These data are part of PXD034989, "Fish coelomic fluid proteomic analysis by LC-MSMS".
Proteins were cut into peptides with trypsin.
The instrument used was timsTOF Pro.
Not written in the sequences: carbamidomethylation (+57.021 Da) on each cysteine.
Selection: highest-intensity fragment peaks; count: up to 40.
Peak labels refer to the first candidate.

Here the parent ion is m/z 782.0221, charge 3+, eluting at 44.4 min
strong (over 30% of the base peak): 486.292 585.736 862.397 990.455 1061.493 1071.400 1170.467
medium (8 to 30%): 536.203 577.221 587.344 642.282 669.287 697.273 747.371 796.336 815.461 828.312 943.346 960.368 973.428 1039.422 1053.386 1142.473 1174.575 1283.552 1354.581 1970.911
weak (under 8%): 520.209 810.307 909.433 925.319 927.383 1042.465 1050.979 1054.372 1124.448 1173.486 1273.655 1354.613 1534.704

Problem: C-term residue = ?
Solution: K (lysine).

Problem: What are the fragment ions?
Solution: y4 = 486.292; y5 +T = 587.344; y6 +C = 747.371; y7 +D = 862.397; y8 +Q = 990.455; y9 +A = 1061.493; y10 +L = 1174.575; y11 +V = 1273.655; y18^2 = 1050.979; b8 = 943.346; b9 +Q = 1071.400; b9^2 = 536.203; b10 +V = 1170.467; b10^2 = 585.736; b11 +L = 1283.552; b11^2 = 642.282; b12 +A = 1354.581; y8-17 = 973.428; y18-17^2 = 1042.465; b8-18 = 925.319; b9-18 = 1053.386; b9-17 = 1054.372; b10-17^2 = 577.221; b12-17^2 = 669.287; a10 = 1142.473; internal PHSCSQ = 697.273

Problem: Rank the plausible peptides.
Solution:
- NEMPHSCSQVLAQDCTPELK: 99%

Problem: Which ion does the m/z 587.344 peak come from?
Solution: That peak, m/z 587.344, is y5: the last 5 residues (TPELK), charge 1+.